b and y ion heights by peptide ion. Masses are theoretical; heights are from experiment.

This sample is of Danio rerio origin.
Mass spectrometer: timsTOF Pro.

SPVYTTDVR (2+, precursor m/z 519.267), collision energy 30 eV
274.1874 86 y2
284.1605 17 b3
389.2143 18 y3
447.2238 19 b4
490.2620 23 y4
548.2715 10 b5
591.3097 100 y5
754.3730 14 y6
764.3461 18 b7
853.4414 36 y7
950.4942 10 y8

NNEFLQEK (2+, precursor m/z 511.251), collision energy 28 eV
229.0931 18 b2
276.1554 14 y2
358.1357 15 b3
404.2140 42 y3
505.2041 10 b4
517.2980 74 y4
618.2882 9 b5
664.3665 100 y5
746.3468 10 b6
793.4091 28 y6
907.4520 23 y7

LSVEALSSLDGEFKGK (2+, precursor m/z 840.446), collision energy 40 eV
429.2344 75 b4
479.2976 14 y4
500.2715 23 b5
613.3555 65 b6
665.3617 100 y6
700.3876 65 b7
780.3887 75 y7
787.4196 57 b8
893.4727 58 y8
980.5048 17 y9
1015.5306 69 b10
1067.5367 58 y10
1180.6208 15 y11
1251.6580 20 y12
1380.7006 94 y13
1479.7689 45 y14

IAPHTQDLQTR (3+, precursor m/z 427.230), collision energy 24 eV
276.1666 9 y2
380.7010 6 y6²⁺
382.1903 7 b7²⁺
404.2252 31 y3
419.2401 6 b4
499.7543 100 y8²⁺
517.3093 40 y4
520.2878 3 b5
548.2807 85 y9²⁺
553.2855 11 b10²⁺
583.7993 24 y10²⁺
632.3362 19 y5
648.3464 1 b6
760.3948 42 y6
763.3734 4 b7
861.4424 53 y7
876.4574 2 b8
998.5014 10 y8
1095.5542 6 y9

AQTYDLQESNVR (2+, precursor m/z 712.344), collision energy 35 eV
200.1030 19 b2
274.1874 26 y2
301.1506 48 b3
388.2303 47 y3
464.2140 14 b4
475.2623 28 y4
579.2409 46 b5
604.3049 100 y5
692.3250 27 b6
732.3635 65 y6
820.3835 14 b7
845.4476 72 y7
960.4745 30 y8
1123.5378 6 y9
1224.5854 28 y10

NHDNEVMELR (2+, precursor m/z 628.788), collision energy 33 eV
252.1091 40 b2
288.2030 48 y2
367.1360 49 b3
417.2456 57 y3
481.1790 39 b4
548.2861 74 y4
610.2216 40 b5
647.3545 100 y5
709.2900 34 b6
776.3971 38 y6
840.3305 31 b7
890.4400 50 y7
969.3730 28 b8
1005.4670 79 y8

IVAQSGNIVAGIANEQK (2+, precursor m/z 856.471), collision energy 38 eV
213.1598 33 b2
275.1714 76 y2
284.1969 36 b3
404.2140 33 y3
412.2554 58 b4
499.2875 36 b5
518.2569 61 y4
556.3090 29 b6
589.2940 34 y5
670.3519 100 b7
702.3781 51 y6
759.3995 63 y7
783.4359 71 b8
830.4366 29 y8
882.5043 76 b9
929.5051 50 y9
953.5414 63 b10
1042.5891 12 y10
1300.6855 14 y13